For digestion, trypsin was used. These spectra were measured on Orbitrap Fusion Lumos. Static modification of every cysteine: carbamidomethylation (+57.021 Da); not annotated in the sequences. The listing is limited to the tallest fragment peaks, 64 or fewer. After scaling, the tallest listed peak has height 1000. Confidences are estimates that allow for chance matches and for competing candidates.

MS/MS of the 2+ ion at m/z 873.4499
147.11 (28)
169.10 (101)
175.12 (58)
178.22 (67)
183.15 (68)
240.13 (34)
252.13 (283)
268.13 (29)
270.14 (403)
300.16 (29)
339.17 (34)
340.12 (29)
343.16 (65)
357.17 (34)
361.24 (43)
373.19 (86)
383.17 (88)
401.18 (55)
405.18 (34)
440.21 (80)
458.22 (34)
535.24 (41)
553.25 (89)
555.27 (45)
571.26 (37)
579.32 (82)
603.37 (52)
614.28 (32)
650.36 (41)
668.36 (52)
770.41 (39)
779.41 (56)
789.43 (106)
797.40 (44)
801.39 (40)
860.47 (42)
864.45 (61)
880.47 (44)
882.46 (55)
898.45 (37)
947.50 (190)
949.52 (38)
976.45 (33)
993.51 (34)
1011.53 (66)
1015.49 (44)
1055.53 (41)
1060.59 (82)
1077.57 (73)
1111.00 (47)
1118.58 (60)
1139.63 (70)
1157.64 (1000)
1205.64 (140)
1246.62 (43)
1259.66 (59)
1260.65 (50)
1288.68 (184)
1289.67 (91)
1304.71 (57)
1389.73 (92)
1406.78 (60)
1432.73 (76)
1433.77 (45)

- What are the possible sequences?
  * STPATMPISAGELETLK 0.99

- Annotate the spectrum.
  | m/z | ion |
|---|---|
| 147.11 | y1+ |
| 169.10 | internal-PA |
| 252.13 | internal-TPA-H2O |
| 268.13 | b3-H2O+ |
| 270.14 | internal-TPA |
| 300.16 | internal-GEL |
| 339.17 | b4-H2O+ |
| 357.17 | b4+ |
| 361.24 | y3+ |
| 401.18 | internal-PATM |
| 440.21 | b5-H2O+ |
| 458.22 | b5+ |
| 555.27 | internal-PISAGE |
| 571.26 | b6-H2O+ |
| 579.32 | y11++ |
| 603.37 | y5+ |
| 770.41 | y15-H2O++ |
| 779.41 | y15++ |
| 789.43 | y7+ |
| 860.47 | y8+ |
| 864.45 | prec-H2O++ |
| 947.50 | y9+ |
| 1060.59 | y10+ |
| 1139.63 | y11-H2O+ |
| 1157.64 | y11+ |
| 1288.68 | y12+ |
| 1389.73 | y13+ |

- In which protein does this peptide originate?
  KICSTOR complex protein SZT2 (SZT2, Q5T011), residues 2825 to 2841.

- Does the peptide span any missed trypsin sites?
  None present.

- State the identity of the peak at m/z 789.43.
  Assignment for m/z 789.43: y7+, i.e. the last 7 residues (GELETLK), charge 1+.

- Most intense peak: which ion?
  The ion observed at m/z 1157.64 is y11+. It represents the last 11 residues (PISAGELETLK), charge 1+.